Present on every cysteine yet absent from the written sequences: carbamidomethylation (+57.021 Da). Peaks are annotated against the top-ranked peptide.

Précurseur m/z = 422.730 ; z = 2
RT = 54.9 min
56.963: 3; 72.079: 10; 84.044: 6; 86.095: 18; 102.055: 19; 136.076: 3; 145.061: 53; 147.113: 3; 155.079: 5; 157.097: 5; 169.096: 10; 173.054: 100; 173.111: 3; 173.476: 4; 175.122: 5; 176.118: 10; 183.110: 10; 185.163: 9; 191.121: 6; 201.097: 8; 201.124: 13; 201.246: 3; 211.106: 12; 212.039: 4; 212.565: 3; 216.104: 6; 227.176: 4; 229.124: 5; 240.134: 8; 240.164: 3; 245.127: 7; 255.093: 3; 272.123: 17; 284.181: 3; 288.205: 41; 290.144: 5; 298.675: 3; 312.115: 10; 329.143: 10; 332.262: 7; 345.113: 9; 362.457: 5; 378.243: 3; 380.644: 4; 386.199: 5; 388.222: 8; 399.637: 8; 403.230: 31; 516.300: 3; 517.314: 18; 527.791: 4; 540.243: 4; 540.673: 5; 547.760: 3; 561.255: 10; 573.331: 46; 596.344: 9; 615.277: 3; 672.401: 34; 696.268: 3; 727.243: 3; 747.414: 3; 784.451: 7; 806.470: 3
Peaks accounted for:
72.08,imm V
84.04,imm E-H2O
86.10,imm L/I
102.06,imm E
145.06,a1
157.10,VG internal
173.05,b1
175.12,y1
272.12,b2
288.21,y2
329.14,b3
386.20,y3-NH3
403.23,y3
573.33,y5
672.40,y6
Candidates, best first:
* (carb)-EVGLDLR 0.90
Modified residues: carbamylation on the N-terminus
Formula: C35H61N11O13
Calculated mass: 843.4450 Da
Share of listed intensity explained: 58%
Observed mass: 843.445 Da
Stretches of unproven order: none

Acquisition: The sample under study is from Haloferax mediterranei ATCC 33500. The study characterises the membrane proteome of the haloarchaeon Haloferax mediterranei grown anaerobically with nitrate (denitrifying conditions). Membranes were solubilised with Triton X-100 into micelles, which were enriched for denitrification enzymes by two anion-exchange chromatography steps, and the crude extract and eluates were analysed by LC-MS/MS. Recorded for this sample: strain: R-4 (ATCC 33500); material: membrane fraction (detergent micelles); genotype: wild type; treatment: anaerobic with 50 mM nitrate (denitrifying); time: 6 days anaerobic incubation; medium: 20% salt water with 0.5% yeast extract; extract: Triton X-100 solubilised membrane proteins; method: reversed-phase peptide LC, positive ESI QTOF, Auto MS/MS. The digest was prepared with trypsin. Ions fragmented via CID.